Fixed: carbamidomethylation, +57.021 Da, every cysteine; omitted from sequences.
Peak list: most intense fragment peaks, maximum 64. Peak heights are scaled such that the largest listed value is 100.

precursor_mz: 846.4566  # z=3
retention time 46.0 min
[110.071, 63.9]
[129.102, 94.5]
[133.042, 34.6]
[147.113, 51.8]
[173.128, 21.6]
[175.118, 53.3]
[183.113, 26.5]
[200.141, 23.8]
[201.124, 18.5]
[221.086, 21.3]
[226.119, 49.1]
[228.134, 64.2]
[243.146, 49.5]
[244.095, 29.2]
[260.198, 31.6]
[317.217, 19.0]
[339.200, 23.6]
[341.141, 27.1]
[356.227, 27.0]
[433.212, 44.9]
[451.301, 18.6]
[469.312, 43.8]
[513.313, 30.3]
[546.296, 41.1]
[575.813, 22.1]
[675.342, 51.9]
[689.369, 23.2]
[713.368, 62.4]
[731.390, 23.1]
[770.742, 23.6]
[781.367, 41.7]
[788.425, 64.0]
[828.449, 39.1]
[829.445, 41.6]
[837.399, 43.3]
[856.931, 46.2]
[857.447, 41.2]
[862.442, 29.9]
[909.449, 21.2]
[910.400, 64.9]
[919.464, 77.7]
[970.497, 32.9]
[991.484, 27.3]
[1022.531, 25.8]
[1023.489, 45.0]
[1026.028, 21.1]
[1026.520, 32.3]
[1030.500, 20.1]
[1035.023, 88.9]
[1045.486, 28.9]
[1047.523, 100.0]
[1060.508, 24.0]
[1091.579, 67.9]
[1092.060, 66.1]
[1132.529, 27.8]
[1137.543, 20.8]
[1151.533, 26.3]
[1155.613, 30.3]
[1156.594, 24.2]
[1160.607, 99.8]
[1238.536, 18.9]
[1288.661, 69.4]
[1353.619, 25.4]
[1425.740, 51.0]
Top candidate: INKIENISSLHQLQMLELGSNR
Est. probability: 99%
Elemental formula: C108H185N33O35S | Mass error: +1.9 ppm | Matched intensity: 58% | Bonds covered: 15 of 21 | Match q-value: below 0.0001 | Protein: Protein phosphatase 1 regulatory subunit 7 (PPP1R7, Q3T0W4) | Observed mass: 2536.348 Da | Residues whose order the peaks leave open: I1-N2, N6-I7, S8-L10, G19-N21
Assigned peaks: 175.12 y1, 433.21 y4, 546.30 y5, 675.34 y6, 788.43 y7, 919.46 y8, 1047.52 y9, 1160.61 y10, 1288.66 y11, 1425.74 y12, 713.37 y12^2, 856.93 y15^2, 970.50 y17^2, 1035.02 y18^2, 1091.58 y19^2, 1155.61 y20^2, 770.74 y20^3, 228.13 b2, 356.23 b3, 469.31 b4, 689.37 b12^2, 1030.50 y9-NH3, 1026.03 y18-H2O^2, 1026.52 y18-NH3^2, 339.20 b3-NH3, 451.30 b4-H2O, 200.14 a2, 173.13 internal IS-CO, 183.11 internal IS-H2O, 201.12 internal IS, 243.15 internal NK, 244.10 internal EN, 110.07 immonium H

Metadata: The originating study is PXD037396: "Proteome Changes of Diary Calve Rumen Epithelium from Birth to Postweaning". This one is from Bos taurus. Conditions of this sample: strain: Holstein; material: rumen epithelium. Protease used: trypsin. How were the spectra acquired? On Q Exactive HF, using HCD.